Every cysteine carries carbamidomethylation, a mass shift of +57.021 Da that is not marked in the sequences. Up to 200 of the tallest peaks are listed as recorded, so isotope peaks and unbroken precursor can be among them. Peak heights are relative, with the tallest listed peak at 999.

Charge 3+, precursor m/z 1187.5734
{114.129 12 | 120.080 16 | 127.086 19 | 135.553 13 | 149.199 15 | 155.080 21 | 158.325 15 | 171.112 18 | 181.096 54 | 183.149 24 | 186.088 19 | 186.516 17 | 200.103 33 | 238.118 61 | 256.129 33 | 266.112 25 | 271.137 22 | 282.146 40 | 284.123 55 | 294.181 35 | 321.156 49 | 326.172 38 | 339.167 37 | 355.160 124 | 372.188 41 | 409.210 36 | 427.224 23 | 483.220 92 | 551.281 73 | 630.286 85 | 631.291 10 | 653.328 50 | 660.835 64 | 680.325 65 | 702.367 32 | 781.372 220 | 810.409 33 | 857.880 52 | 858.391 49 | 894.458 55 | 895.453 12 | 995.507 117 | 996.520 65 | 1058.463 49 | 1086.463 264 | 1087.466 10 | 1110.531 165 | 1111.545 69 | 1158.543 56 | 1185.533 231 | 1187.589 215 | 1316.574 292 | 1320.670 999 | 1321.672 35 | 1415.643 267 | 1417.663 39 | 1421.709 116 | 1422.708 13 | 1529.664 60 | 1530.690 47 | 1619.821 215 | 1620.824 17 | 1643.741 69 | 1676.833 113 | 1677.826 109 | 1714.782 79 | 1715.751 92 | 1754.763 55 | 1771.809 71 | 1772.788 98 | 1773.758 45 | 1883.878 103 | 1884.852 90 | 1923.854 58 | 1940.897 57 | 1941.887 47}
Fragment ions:
294.18 y2 +FK
551.28 y4 +EQ
680.33 y5 +E
781.37 y6 +T
894.46 y7 +I
995.51 y8 +T
1110.53 y9 +D
1320.67 y11 +PI
660.84 y11^2
1421.71 y12 +T
1619.82 y14 +PT
810.41 y14^2
1676.83 y15 +G
284.12 b3 +[Gln->pyro-Glu]-QTA
355.16 b4 +A
483.22 b5 +Q
630.29 b6 +F
1086.46 b10
1185.53 b11 +V
1316.57 b12 +M
1415.64 b13 +V
1529.66 b14 +N
1643.74 b15 +N
1714.78 b16 +A
857.88 b16^2
1771.81 b17 +G
1884.85 b18 +L
702.37 y12-H2O^2
266.11 b3-H2O
1754.76 b17-NH3
1923.85 b19-H2O
256.13 a3
1058.46 a10
127.09 GP-CO internal
155.08 GP internal
171.11 GL internal
186.09 NA internal
200.10 AQ internal
326.17 PID internal
372.19 TAAQ internal
120.08 imm. F
631.29 b6 13C
1087.47 b10 13C
1321.67 y11 13C
1422.71 y12 13C
1620.82 y14 13C
1677.83 y15 13C
Assignment: [Gln->pyro-Glu]-QTAAQFGDFHVMVNNAGLGPTTPIDTITEEQFK
Probability correct: 99%
Modified residues: cyclisation to pyroglutamate on the N-terminus | Elemental formula: C158H238N40O52S | Mass error: +1.5 ppm | Intensity explained: 77% | Bonds covered: 23 of 32 | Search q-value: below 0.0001 | Protein: Diacetyl reductase [(S)-acetoin forming] (butA, P66775) | Taxon: Staphylococcus aureus

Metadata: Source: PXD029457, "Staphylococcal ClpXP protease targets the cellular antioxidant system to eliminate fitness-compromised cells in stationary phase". The sample is from Staphylococcus aureus. The study asks how Staphylococcus aureus maintains population fitness in stationary phase after growth with excess glucose, proposing that acetate-induced protein damage triggers ClpXP-dependent cell death by degrading antioxidant capacity. Proteomes of a clpP mutant and wild type were compared in stationary phase, with three biological replicates per group. Cleaved with trypsin. Tandem mass spectra were obtained on Orbitrap Fusion Lumos.